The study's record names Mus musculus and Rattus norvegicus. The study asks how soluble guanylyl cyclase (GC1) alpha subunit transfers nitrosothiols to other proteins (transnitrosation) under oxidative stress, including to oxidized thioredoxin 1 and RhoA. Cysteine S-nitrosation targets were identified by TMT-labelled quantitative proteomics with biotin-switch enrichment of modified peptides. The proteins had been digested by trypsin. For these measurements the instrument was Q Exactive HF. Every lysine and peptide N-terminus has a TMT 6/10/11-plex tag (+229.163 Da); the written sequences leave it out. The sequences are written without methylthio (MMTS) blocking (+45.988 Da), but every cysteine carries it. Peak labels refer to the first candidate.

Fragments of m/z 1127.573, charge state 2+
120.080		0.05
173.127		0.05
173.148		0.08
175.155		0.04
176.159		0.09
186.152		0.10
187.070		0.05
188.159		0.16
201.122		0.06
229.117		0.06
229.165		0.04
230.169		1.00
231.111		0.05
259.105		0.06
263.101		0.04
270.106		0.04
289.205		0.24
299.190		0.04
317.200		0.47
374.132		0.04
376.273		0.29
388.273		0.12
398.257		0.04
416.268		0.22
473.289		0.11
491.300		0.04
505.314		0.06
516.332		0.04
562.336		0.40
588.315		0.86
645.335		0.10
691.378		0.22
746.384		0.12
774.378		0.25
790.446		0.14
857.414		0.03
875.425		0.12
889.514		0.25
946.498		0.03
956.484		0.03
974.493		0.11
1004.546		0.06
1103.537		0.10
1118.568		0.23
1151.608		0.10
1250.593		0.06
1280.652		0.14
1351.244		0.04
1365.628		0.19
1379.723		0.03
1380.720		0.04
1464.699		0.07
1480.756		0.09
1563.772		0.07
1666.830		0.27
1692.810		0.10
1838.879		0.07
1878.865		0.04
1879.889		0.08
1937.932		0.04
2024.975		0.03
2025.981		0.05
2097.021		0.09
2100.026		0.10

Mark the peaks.
m/z 376.273: y1
m/z 505.314: y2
m/z 562.336: y3
m/z 691.378: y4
m/z 790.446: y5
m/z 889.514: y6
m/z 1004.546: y7
m/z 1151.608: y8
m/z 1280.652: y9
m/z 1379.723: y10
m/z 1480.756: y11
m/z 1666.830: y13
m/z 1838.879: y15
m/z 1937.932: y16
m/z 317.200: b1
m/z 416.268: b2
m/z 473.289: b3
m/z 588.315: b4
m/z 645.335: b5
m/z 774.378: b6
m/z 875.425: b7
m/z 974.493: b8
m/z 1103.537: b9
m/z 1250.593: b10
m/z 1365.628: b11
m/z 1464.699: b12
m/z 1563.772: b13
m/z 1692.810: b14
m/z 1878.865: b16
m/z 398.257: b2-H2O
m/z 857.414: b7-H2O
m/z 956.484: b8-H2O
m/z 289.205: a1
m/z 388.273: a2
m/z 746.384: a6
m/z 946.498: a8
m/z 1118.568: p-H2O^2
m/z 173.127: internal-TV-CO
m/z 187.070: internal-GE
m/z 201.122: internal-TV
m/z 229.117: internal-VE
m/z 263.101: internal-FD
m/z 120.080: imm. F
m/z 230.169: intact tag
m/z 1380.720: y10+i

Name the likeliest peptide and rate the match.
SVGDGETVEFDVVEGEK
Conf.: 0.99
Alternative assignments: none

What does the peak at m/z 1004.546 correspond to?
Peak at m/z 1004.546, assigned y7: the last 7 residues (DVVEGEK), charge 1+.